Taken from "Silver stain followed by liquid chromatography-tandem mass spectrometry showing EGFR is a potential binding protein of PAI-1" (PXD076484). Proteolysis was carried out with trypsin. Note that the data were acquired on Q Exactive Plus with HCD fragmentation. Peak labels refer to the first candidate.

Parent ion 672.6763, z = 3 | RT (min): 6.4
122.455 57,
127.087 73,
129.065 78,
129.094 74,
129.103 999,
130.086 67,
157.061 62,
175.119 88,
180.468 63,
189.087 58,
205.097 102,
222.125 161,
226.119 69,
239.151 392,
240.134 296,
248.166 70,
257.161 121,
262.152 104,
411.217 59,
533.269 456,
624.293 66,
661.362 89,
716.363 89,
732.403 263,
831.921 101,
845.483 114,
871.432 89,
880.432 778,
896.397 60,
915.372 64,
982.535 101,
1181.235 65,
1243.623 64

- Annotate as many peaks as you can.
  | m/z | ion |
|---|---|
| 175.119 | y1 |
| 189.087 | int. ST |
| 226.119 | int. QP |
| 239.151 | b2-H2O |
| 240.134 | b2-NH3 |
| 257.161 | b2 |
| 262.152 | y2 |
| 533.269 | y5 |
| 661.362 | y6 |
| 716.363 | y14^2+ |
| 732.403 | y7 |
| 845.483 | y8 |
| 871.432 | y18-H2O^2+ |
| 880.432 | y18^2+ |
| 982.535 | y9 |

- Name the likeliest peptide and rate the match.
  KQPGSSTSSSSHLAKPSSSR (very strong)

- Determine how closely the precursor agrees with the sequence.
  Calculated m/z: 672.6750; error: +1.9 ppm.